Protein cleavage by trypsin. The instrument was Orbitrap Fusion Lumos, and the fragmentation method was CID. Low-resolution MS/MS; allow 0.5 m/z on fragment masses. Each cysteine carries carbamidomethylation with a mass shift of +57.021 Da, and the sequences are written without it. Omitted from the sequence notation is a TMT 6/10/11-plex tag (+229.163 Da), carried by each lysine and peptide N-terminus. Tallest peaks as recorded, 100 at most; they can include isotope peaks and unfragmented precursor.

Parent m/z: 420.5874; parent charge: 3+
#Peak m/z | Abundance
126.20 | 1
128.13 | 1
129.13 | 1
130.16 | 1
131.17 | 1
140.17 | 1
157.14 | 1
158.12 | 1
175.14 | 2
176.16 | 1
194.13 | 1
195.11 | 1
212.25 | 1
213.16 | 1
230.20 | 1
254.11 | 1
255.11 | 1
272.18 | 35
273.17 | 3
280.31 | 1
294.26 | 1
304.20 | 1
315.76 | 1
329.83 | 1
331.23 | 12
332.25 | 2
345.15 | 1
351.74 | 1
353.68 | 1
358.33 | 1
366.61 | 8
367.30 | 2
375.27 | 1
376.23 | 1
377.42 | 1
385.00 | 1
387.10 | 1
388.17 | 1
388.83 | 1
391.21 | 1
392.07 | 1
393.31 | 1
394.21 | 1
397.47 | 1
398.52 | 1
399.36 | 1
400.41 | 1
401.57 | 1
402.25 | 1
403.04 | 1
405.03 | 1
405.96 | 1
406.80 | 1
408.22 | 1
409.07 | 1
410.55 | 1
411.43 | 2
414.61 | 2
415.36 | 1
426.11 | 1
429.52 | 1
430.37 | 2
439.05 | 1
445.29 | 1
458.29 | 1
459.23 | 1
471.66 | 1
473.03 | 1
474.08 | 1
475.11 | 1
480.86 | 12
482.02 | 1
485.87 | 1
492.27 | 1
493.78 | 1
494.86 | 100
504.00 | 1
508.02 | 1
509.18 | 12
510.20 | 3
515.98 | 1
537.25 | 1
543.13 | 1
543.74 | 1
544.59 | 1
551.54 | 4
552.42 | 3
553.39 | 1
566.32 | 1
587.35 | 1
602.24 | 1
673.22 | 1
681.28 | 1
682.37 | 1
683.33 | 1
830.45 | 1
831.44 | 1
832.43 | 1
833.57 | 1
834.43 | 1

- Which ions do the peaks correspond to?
  175.14 y1 | 272.18 y2 | 494.86 b6²⁺

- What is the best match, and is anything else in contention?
  KAGSGEPR [98%]